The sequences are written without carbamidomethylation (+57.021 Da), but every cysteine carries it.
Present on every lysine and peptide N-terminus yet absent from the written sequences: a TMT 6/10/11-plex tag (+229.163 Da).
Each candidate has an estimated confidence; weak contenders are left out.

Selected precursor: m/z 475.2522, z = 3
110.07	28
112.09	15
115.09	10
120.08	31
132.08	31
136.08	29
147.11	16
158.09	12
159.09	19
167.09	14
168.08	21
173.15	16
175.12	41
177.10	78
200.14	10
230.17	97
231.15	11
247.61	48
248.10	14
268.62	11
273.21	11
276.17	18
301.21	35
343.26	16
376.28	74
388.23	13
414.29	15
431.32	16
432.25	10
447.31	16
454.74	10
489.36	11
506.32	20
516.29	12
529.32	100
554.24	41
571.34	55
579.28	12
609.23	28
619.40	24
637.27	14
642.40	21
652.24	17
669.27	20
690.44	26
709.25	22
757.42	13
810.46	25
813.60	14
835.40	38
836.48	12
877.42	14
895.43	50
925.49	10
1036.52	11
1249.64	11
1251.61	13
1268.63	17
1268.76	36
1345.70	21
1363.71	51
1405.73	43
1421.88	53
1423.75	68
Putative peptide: AIDLIDQAAAR with a calcium ion in place of two protons (+37.947 Da) (unlocalised), probability 90%
Species: Cupriavidus necator
Precursor neutral mass: 1422.735 Da
Fragment ions:
- y1+ +R, 175.12
- y4+ +AAA, 388.23
- y5+ +Q, 516.29
- y6+ +D[+37.9469], 669.27
- y8+ +LI, 895.43
- b1+ +A, 301.21
- b2+ +I, 414.29
- b3+ +D, 529.32
- b4+ +L, 642.40
- b7+ +ID[+37.9469]Q, 1036.52
- b10+ +AAA, 1249.64
- y1-NH3+, 158.09
- y6-NH3+, 652.24
- y8-H2O+, 877.42
- a1+, 273.21
- p+, 1423.75
- imm R-NH3, 112.09
- tag ion, 230.17

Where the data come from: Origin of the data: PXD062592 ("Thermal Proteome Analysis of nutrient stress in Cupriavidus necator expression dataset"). Biological source: Cupriavidus necator H16. The sample: strain: H16; material: cells. The peptides result from digestion with trypsin. The peptides were measured on Q Exactive. Multiply charged fragments may be listed at their singly charged m/z, since the data were charge-deconvoluted.